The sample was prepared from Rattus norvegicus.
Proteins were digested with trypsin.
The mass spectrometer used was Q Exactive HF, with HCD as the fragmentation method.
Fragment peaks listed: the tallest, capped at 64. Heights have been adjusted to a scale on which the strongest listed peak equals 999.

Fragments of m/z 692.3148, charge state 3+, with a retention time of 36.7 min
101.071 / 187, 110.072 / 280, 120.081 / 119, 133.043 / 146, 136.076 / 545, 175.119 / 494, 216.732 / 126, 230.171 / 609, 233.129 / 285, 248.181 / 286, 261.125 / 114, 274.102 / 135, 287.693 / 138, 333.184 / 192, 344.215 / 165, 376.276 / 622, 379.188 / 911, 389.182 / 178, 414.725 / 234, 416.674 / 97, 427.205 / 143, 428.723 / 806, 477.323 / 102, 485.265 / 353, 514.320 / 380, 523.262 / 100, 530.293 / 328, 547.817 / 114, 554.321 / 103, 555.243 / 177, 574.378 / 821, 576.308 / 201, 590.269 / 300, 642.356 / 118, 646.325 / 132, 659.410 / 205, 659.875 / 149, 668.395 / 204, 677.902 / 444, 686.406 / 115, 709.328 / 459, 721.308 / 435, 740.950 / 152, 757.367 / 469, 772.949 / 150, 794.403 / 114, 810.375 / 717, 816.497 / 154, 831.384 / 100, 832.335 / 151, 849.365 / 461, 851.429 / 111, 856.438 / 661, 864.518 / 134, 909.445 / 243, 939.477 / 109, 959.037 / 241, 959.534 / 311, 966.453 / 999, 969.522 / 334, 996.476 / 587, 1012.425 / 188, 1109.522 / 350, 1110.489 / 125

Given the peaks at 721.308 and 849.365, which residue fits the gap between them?
With a residue mass of 128.059, glutamine (Q) matches the gap of 128.057.

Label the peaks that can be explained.
y1+ +R at 175.119 | y3+ +HD at 427.205 | y4+ +Y at 590.269 | y5+ +M at 721.308 | y6+ +Q at 849.365 | y7+ +Y at 1012.425 | y8++ +P at 555.243 | b1+ +[TMT6plex]-N at 344.215 | b2+ +W at 530.293 | b4+ +YT at 794.403 | b5+ +G at 851.429 | b6+ +D at 966.453 | y6-NH3+ at 832.335 | y6-NH3++ at 416.674 | int. TGD at 274.102 | int. PYQ at 389.182 | imm. Q at 101.071 | imm. H at 110.072 | imm. Y at 136.076 | tag ion at 230.171

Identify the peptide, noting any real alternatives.
[TMT6plex]-NWYTGDPYQMYHDR
P(correct): 0.99
Other candidates: none
Likely also present: [TMT6plex]-GLNPGPVNSC[Carbamidomethyl]C[Carbamidomethyl]IPTK[TMT6plex], 3+, precursor 691.37. Ions: y1+ at 376.276 | y2+ at 477.323 | b3+ at 514.320 | y3+ at 574.378 | b5+ at 668.395 | b7+ at 864.518